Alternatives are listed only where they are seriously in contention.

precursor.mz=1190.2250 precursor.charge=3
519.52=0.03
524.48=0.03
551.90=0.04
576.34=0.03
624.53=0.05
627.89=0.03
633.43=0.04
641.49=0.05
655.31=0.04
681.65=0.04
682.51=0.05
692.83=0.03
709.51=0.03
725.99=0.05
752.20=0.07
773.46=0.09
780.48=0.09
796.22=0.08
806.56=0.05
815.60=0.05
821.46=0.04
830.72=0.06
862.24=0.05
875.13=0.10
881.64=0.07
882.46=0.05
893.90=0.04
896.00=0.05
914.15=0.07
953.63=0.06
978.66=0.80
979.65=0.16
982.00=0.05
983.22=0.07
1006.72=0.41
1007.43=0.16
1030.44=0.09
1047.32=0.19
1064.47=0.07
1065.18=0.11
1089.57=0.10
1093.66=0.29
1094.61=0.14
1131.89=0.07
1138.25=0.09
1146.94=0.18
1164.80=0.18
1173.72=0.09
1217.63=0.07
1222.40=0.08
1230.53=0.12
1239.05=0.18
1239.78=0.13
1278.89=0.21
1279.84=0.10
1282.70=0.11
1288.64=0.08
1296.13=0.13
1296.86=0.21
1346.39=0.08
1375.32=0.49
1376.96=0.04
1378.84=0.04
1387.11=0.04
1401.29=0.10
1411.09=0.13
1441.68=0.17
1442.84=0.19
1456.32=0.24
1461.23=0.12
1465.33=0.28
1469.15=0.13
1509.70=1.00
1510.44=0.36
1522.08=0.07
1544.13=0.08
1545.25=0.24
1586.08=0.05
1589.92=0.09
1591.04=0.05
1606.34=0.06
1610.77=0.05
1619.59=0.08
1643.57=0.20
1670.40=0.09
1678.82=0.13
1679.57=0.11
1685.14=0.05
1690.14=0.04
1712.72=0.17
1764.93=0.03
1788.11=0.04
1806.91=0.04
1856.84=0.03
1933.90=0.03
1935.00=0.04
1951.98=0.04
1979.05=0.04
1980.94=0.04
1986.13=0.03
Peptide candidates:
1. NVADQIGATTHVGNVLSSDTFYNADPTFNDAWK [strong, 90%]
Elemental formula: C157H230N42O54
Monoisotopic mass: 3567.6543 Da
Precursor mass error: -0.3 ppm
Explained intensity: 28%
Bond coverage: 14 of 32
Neutral mass: 3567.653 Da
Order taken from the database: N1-I6, G7-N14, V15-L16, D19-T20, D30-K33
Assignments: 519.52 (y4+), 633.43 (y5+), 641.49 (b6+), 780.48 (y6+), 796.22 (b16++), 881.64 (y7+), 882.46 (y7+ iso1), 953.63 (b10-H2O+), 978.66 (y8+), 979.65 (y8+ iso1), 1093.66 (y9+), 1094.61 (y9+ iso1), 1164.80 (y10+), 1222.40 (y22-H2O++), 1239.05 (b24++), 1278.89 (y11+), 1279.84 (y11+ iso1), 1296.13 (b25++), 1378.84 (b14+), 1441.68 (y12+), 1469.15 (b28++), 1764.93 (b18+), 1979.05 (y17+), 1980.94 (b20+)

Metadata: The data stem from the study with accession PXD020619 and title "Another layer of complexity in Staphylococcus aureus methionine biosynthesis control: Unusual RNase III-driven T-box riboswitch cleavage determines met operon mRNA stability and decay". Taxon: Staphylococcus aureus subsp. aureus str. Newman. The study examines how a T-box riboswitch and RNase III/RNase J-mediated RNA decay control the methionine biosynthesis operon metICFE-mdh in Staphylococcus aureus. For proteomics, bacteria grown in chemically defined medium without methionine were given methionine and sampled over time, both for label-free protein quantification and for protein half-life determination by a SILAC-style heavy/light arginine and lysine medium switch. Sample details: strain: Newman; material: cells; medium: chemically defined medium without methionine; treatment: methionine addition after methionine deprivation; dose: 10 mM methionine. enzyme=trypsin. Fragment masses are of low resolution, good to about 0.5 m/z.